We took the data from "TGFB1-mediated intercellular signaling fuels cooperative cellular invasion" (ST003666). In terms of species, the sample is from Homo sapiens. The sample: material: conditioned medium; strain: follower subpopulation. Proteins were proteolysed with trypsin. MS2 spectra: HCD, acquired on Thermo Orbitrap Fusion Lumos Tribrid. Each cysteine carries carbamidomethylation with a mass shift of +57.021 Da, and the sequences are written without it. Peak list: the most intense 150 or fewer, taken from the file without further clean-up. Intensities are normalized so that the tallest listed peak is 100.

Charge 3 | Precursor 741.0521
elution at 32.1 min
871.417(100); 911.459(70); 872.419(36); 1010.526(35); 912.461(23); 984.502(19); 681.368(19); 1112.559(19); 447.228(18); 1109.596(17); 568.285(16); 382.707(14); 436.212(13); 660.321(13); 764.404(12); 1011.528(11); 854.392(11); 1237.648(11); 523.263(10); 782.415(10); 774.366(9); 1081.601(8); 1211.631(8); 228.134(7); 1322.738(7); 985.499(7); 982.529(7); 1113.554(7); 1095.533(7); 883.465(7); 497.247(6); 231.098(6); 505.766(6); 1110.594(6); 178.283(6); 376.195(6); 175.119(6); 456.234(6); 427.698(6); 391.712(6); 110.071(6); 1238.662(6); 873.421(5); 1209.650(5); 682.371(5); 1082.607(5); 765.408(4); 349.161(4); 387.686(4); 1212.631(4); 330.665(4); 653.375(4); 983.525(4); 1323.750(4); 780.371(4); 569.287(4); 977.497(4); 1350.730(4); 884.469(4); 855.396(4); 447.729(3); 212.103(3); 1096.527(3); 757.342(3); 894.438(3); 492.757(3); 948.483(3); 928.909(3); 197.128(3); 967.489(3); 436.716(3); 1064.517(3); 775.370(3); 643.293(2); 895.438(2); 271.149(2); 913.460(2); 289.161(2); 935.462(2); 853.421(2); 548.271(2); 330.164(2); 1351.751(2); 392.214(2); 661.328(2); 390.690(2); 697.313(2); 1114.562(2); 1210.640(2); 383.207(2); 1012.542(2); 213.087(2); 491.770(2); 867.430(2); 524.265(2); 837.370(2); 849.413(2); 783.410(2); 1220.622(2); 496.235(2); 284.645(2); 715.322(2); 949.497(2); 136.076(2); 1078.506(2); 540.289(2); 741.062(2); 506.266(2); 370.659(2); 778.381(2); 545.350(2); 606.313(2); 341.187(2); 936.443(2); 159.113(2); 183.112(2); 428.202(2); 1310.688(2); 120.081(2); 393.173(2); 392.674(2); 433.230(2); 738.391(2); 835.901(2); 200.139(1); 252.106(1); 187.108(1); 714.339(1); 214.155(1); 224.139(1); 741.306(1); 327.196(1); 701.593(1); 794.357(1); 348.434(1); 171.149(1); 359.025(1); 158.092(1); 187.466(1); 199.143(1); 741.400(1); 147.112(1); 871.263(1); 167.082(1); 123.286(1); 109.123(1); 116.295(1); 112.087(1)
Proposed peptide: RNPEAITEVVQLPNHFSNR
Match confidence: 99%
Protein's organism: Homo sapiens; Neutral mass: 2220.134 Da; Residues the ladder does not order: R1-N2, P3-E4
Matched peaks: y1 = 175.119 | y2 = 289.161 | y3 = 376.195 | y4 = 523.263 | y5 = 660.321 | y5²⁺ = 330.665 | y6 = 774.366 | y6²⁺ = 387.686 | y7 = 871.417 | y7²⁺ = 436.212 | y8 = 984.502 | y8²⁺ = 492.757 | y9 = 1112.559 | y10 = 1211.631 | y10²⁺ = 606.313 | y11 = 1310.688 | b2 = 271.149 | b4 = 497.247 | b5 = 568.285 | b5²⁺ = 284.645 | b6 = 681.368 | b6²⁺ = 341.187 | b7 = 782.415 | b7²⁺ = 391.712 | b8 = 911.459 | b8²⁺ = 456.234 | b9 = 1010.526 | b9²⁺ = 505.766 | b10 = 1109.596 | b11 = 1237.648 | b12 = 1350.730 | y1-NH3 = 158.092 | y5-NH3 = 643.293 | y6-NH3 = 757.342 | y7-NH3 = 854.392 | y7-NH3²⁺ = 427.698 | y9-NH3 = 1095.533 | y9-NH3²⁺ = 548.271 | b7-H2O = 764.404 | b7-H2O²⁺ = 382.707 | b8-NH3 = 894.438 | b8-H2O²⁺ = 447.228 | b11-NH3 = 1220.622 | a5 = 540.289 | a6 = 653.375 | a8 = 883.465 | a9 = 982.529 | a10 = 1081.601 | a12 = 1322.738 | internal VV-CO = 171.149 | internal VV = 199.143 | internal VQ-CO = 200.139 | internal NP = 212.103 | internal TE-H2O = 213.087 | internal VQ = 228.134 | internal TE = 231.098 | internal TEV = 330.164 | internal PNH = 349.161 | imm. H = 110.071 | imm. R-NH3 = 112.087 | imm. F = 120.081 | b7-H2O²⁺ isotope = 383.207 | b7²⁺ isotope = 392.214 | y7-NH3²⁺ isotope = 428.202 | y7²⁺ isotope = 436.716 | b8-H2O²⁺ isotope = 447.729 | b9²⁺ isotope = 506.266 | y4 isotope = 524.265 | b5 isotope = 569.287 | y5 isotope = 661.328 | b6 isotope = 682.371 | b7-H2O isotope = 765.408 | y6 isotope = 775.370 | y7-NH3 isotope = 855.396 | y7 isotope = 872.419 | y7 2nd isotope = 873.421 | a8 isotope = 884.469 | b8-NH3 isotope = 895.438 | b8 isotope = 912.461 | b8 2nd isotope = 913.460 | a9 isotope = 983.525 | y8 isotope = 985.499 | b9 isotope = 1011.528 | a10 isotope = 1082.607 | b10 isotope = 1110.594 | y9 isotope = 1113.554 | y9 2nd isotope = 1114.562 | y10 isotope = 1212.631 | a12 isotope = 1323.750